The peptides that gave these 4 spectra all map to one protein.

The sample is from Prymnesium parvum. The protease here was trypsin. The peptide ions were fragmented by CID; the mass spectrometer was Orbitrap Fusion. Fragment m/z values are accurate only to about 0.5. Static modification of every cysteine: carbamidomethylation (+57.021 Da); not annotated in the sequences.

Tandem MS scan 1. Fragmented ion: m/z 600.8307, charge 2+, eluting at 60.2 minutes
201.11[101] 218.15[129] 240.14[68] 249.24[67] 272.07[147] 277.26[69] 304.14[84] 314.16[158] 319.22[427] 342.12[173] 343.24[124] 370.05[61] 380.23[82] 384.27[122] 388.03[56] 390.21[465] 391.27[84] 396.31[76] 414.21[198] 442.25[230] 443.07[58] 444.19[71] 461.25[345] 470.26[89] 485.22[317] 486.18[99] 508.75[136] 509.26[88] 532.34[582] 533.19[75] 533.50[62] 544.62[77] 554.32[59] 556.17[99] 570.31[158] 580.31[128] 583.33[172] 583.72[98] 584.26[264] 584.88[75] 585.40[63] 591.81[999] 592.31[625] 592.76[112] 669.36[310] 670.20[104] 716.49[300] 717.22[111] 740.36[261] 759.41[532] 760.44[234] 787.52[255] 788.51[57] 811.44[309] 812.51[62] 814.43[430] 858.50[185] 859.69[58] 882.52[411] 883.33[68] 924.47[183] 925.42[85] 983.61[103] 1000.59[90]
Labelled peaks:
218.15  y2
319.22  y3
390.21  y4
461.25  y5
532.34  y6
716.49  y8
787.52  y9
858.50  y10
1000.59  y12
201.11  b2
272.07  b3
414.21  b5
485.22  b6
669.36  b8
740.36  b9
811.44  b10
882.52  b11
983.61  b12
444.19  y5-NH3
396.31  b5-H2O
580.31  b7-H2O
570.31  a7
591.81  parent-H2O²⁺
391.27  y4 iso1
486.18  b6 iso1
533.19  y6 iso1
670.20  b8 iso1
788.51  y9 iso1
812.51  b10 iso1
859.69  y10 iso1
883.33  b11 iso1
Possible identities:
- AEAAAAIAAAATAK	99%

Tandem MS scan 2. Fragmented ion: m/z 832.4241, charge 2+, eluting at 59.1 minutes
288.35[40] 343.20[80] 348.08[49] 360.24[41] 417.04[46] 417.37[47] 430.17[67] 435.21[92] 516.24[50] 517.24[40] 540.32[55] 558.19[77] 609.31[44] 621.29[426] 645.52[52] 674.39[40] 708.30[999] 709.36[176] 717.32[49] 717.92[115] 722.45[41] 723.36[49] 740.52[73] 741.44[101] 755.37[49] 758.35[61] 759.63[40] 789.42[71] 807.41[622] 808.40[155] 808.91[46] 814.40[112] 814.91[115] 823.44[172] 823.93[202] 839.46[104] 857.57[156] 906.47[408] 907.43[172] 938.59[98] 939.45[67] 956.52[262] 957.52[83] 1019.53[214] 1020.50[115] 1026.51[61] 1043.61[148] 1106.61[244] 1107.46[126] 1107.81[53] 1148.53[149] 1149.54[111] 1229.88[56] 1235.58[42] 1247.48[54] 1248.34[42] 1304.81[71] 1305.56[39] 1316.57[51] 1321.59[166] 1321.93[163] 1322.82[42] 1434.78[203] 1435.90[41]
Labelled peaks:
348.08  y4
435.21  y5
621.29  y7
708.30  y8
807.41  y9
906.47  y10
1019.53  y11
1106.61  y12
1321.59  y14
1434.78  y15
717.92  y15²⁺
343.20  b3
430.17  b4
558.19  b5
758.35  b7
857.57  b8
956.52  b9
1043.61  b10
1316.57  b13
417.37  y5-H2O
789.42  y9-H2O
540.32  b5-H2O
740.52  b7-H2O
741.44  b7-NH3
839.46  b8-H2O
938.59  b9-H2O
1026.51  b10-NH3
823.44  parent-H2O²⁺
709.36  y8 iso1
808.40  y9 iso1
907.43  y10 iso1
957.52  b9 iso1
1020.50  y11 iso1
1107.46  y12 iso1
1435.90  y15 iso1
Possible identities:
- TQLSQSLVVSGESGSGK	99%

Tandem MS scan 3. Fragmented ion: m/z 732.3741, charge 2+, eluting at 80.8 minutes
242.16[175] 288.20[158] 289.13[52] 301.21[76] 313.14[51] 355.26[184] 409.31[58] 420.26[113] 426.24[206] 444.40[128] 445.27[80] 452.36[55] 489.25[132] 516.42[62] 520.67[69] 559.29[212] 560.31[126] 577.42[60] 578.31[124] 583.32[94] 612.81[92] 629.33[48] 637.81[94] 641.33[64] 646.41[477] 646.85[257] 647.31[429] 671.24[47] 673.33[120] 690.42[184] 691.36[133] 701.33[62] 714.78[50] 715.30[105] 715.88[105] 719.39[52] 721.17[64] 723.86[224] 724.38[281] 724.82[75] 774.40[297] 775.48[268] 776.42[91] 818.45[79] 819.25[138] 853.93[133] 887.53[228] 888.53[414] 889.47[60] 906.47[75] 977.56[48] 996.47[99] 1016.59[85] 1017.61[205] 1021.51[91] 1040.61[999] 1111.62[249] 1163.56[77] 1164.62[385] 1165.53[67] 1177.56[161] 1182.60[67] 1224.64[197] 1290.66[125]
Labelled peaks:
288.20  y2
646.41  y6
774.40  y7
887.53  y8
1016.59  y9
1163.56  y10
301.21  b3
577.42  b5
690.42  b6
818.45  b7
426.24  y4-H2O
629.33  y6-NH3
673.33  b6-NH3
888.53  b8-NH3
420.26  a4
444.40  y4 or y8²⁺
559.29  b5-H2O or y5
889.47  b8-NH3 iso1
Possible identities:
- TAQFELQSDGVLR	99%

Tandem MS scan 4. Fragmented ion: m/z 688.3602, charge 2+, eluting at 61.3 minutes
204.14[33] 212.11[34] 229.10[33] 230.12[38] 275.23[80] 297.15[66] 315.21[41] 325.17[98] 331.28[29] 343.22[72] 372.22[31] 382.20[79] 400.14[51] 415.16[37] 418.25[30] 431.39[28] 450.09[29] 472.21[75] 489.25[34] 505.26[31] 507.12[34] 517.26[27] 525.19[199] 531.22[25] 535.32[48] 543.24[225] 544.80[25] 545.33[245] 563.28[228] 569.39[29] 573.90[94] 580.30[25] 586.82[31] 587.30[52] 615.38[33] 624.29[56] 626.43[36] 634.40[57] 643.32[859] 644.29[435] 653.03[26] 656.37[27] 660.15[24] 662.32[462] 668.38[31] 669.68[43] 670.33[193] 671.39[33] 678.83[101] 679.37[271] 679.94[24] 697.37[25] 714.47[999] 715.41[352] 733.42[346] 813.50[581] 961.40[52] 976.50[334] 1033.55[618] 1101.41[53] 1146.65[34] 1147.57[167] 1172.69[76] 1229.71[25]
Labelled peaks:
204.14  y2
275.23  y3
431.39  y5
643.32  y7
714.47  y8
813.50  y9
976.50  y10
1033.55  y11
517.26  y11²⁺
1146.65  y12
573.90  y12²⁺
230.12  b3
343.22  b4
400.14  b5
563.28  b6
662.32  b7
733.42  b8
1172.69  b13
626.43  y7-NH3
697.37  y8-NH3
212.11  b3-H2O
325.17  b4-H2O
382.20  b5-H2O
545.33  b6-H2O
315.21  a4
372.22  a5
535.32  a6
634.40  a7
679.37  parent-H2O²⁺
644.29  y7 iso1
715.41  y8 iso1
Possible identities:
- GATIGYVAPDGVAGK	99%

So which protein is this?
Calmodulin (AB1Y20_001329, A0AB34KD48).